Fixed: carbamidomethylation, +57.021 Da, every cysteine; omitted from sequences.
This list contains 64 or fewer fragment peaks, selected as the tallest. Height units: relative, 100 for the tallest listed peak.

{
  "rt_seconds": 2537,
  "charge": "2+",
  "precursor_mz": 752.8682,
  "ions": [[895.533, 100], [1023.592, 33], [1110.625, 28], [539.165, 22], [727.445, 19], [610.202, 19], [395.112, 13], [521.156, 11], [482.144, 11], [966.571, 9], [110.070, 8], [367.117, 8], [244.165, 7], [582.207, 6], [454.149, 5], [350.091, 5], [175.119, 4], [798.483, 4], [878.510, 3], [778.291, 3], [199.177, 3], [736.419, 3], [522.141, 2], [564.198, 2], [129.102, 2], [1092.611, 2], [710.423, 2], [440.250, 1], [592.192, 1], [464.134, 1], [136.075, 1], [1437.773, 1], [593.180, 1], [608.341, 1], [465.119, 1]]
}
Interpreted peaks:
175.119,y1+
727.445,y6+
798.483,y7+
895.533,y8+
966.571,y9+
1023.592,y10+
1110.625,y11+
395.112,b3+
482.144,b4+
539.165,b5+
610.202,b6+
778.291,b8+
710.423,y6-NH3+
878.510,y8-NH3+
1092.611,y11-H2O+
464.134,b4-H2O+
465.119,b4-NH3+
521.156,b5-H2O+
522.141,b5-NH3+
592.192,b6-H2O+
593.180,b6-NH3+
367.117,a3+
454.149,a4+
582.207,a6+
440.250,internal-PTLQ
608.341,internal-PAPTLQ
110.070,imm H
Peptide call: CN(-17.03)HSGAPAPTLQIR - leaning
Neutral mass: 1503.722 Da

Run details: Sample species: Schistosoma mansoni. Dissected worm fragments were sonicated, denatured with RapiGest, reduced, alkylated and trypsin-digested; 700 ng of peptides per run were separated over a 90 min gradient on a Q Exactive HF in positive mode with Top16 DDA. Conditions of this sample: material: esophageal fragment of adult worm; time: adult, 45 days after mouse infection. Proteins were subjected to digestion with trypsin. Note that the instrument was Q Exactive HF.